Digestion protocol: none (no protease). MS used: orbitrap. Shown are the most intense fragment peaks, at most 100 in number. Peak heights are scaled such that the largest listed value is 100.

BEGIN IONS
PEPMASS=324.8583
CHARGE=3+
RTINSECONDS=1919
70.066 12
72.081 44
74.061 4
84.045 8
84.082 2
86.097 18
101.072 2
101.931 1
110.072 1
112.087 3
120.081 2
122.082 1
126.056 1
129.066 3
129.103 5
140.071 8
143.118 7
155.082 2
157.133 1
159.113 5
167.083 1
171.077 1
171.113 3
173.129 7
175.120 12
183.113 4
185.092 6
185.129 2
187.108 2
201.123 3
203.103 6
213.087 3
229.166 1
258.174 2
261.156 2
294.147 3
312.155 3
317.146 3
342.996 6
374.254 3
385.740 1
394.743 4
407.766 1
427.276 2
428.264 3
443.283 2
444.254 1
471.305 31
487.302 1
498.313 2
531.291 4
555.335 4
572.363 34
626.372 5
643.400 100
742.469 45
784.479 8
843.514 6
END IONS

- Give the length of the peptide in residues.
  Number of residues: 9.

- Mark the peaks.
  y1 at 175.120, y4 2+ at 258.174, y5 at 572.363, y6 at 643.400, y7 at 742.469, y8 at 843.514, y3-NH3 at 427.276, y4-NH3 at 498.313, y5-NH3 at 555.335, y6-NH3 at 626.372, b2-H2O at 213.087, b3-H2O at 312.155, a2 at 203.103, internal AG-CO at 101.072, internal AG at 129.066, internal VA-CO at 143.118, internal AL-CO at 157.133, internal VA at 171.113, internal TV-CO at 173.129, internal TV-H2O at 183.113, internal AL at 185.129, internal TV at 201.123, immonium V at 72.081, immonium T at 74.061, immonium E-H2O at 84.045, immonium L/I at 86.097, immonium R-NH3 at 112.087

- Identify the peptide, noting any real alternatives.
  ETVAGALRR (99%)